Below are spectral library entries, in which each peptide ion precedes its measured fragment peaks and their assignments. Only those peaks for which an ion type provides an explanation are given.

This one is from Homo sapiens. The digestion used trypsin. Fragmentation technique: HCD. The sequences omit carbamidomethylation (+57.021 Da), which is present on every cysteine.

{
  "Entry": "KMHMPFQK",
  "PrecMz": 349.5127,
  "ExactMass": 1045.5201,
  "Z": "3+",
  "mz": [110.071, 120.081, 129.102, 130.086, 147.112, 190.591, 217.133, 241.112, 243.115, 245.128, 257.160, 258.144, 260.149, 269.106, 275.171, 276.133, 373.186, 379.190, 380.173, 386.683, 397.201, 400.146, 422.239, 502.266, 511.215, 519.291, 528.240, 650.335],
  "intensity": [100, 22, 40, 14, 16, 5, 41, 8, 6, 33, 28, 52, 31, 42, 26, 17, 31, 35, 53, 2, 49, 11, 33, 5, 13, 89, 6, 9],
  "assignment": ["imm H", "imm F", "y1-H2O", "y1-NH3", "y1", "b3-NH3++", "PF-CO internal", "MH-CO internal", "b2-NH3", "PF internal", "y2-H2O", "y2-NH3", "y4++", "MH internal", "y2", "FQ internal", "PFQ internal", "b3-H2O", "b3-NH3", "b6++", "b3", "MHM internal", "y3", "y4-NH3", "b4-NH3", "y4", "b4", "y5"]
}
Estimated probability: 0.99

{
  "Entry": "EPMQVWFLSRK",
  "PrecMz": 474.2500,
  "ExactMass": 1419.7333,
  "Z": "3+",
  "mz": [120.081, 129.103, 159.092, 200.139, 209.092, 228.135, 252.169, 258.160, 260.107, 286.156, 325.703, 340.133, 357.158, 359.176, 390.246, 410.230, 418.742, 431.239, 431.571, 456.226, 468.191, 468.277, 503.330, 523.302, 523.795, 532.307, 567.260, 589.314, 597.827, 650.399, 836.478, 935.543],
  "intensity": [27, 6, 45, 15, 89, 10, 6, 8, 57, 14, 14, 45, 27, 14, 46, 16, 37, 7, 9, 7, 15, 30, 73, 36, 72, 25, 12, 6, 34, 100, 65, 29],
  "assignment": ["imm F", "y1-H2O", "imm W", "QV-CO internal", "b2-H2O", "QV internal", "y4++", "VW-CO internal", "MQ internal", "VW internal", "y5++", "b3-H2O", "PMQ internal", "MQV internal", "y3", "y6-NH3++", "y6++", "y10+++", "y10+++ 13C", "PMQV internal", "b4-H2O", "y7++", "y4", "y8-H2O++", "y8-NH3++", "y8++", "b5-H2O", "y9-NH3++", "y9++", "y5", "y6", "y7"]
}
Estimated probability: 0.99

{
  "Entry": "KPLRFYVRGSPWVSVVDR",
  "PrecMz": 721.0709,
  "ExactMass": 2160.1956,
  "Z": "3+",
  "mz": [120.080, 136.075, 175.119, 273.118, 479.260, 530.828, 575.315, 594.336, 674.379, 715.066, 715.398, 828.959, 833.934, 837.458, 886.997, 887.499, 936.533, 957.514, 985.529, 994.046, 994.548, 1008.544, 1009.039, 1101.564],
  "intensity": [7, 8, 80, 6, 7, 8, 14, 7, 12, 21, 61, 7, 9, 8, 6, 13, 6, 13, 17, 69, 100, 13, 17, 10],
  "assignment": ["imm F", "imm Y", "y1", "y2-NH3", "y8++", "b8++", "y5", "b10-NH3++", "y6", "precursor-H2O+++", "precursor-NH3+++", "b14-NH3++", "y14++", "b14++", "b15++", "b15++ 13C", "b16++", "y8", "b17-NH3++", "b17++", "b17++ 13C", "y17-NH3++", "y17-NH3++ 13C", "y10"]
}
Estimated probability: 0.99